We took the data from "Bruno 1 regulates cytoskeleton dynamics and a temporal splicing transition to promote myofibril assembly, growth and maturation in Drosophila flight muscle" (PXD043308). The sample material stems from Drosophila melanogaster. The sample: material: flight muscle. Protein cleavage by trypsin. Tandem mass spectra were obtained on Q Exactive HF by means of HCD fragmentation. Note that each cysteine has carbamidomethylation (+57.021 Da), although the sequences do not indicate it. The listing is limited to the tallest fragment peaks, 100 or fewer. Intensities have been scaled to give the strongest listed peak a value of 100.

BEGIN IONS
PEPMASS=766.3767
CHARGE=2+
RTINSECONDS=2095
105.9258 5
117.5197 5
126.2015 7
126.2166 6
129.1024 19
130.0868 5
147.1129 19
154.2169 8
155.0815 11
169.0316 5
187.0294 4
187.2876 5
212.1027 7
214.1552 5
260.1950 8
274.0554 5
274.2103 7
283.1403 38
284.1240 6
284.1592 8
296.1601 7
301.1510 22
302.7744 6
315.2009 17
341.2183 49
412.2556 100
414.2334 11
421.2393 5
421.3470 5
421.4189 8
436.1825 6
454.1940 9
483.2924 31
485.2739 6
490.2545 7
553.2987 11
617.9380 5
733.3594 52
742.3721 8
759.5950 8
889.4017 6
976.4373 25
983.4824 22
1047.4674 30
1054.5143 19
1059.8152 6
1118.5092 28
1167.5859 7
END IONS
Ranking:
- ATQLAASM[+15.9949]SGDAPPAK (high, 99%)
Chemical formula: C63H106N18O24S
Bond coverage: 10 of 15
Protein match: ATP synthase subunit beta (ATPsynbetaL, Q8T4C4)
Order not fixed by the main ion series: A1-Q3, S9-D11, P14-A15
Identified fragments:
  129.1024 y1-H2O
  130.0868 y1-NH3
  147.1129 y1
  155.0815 b2-H2O
  283.1403 b3-H2O
  284.1240 b3-NH3
  301.1510 b3
  315.2009 y3
  412.2556 y4
  414.2334 b4
  483.2924 y5
  485.2739 b5
  742.3721 y8
  889.4017 y9
  976.4373 y10
  983.4824 y11-CH4SO
  1047.4674 y11
  1054.5143 y12-CH4SO
  1118.5092 y12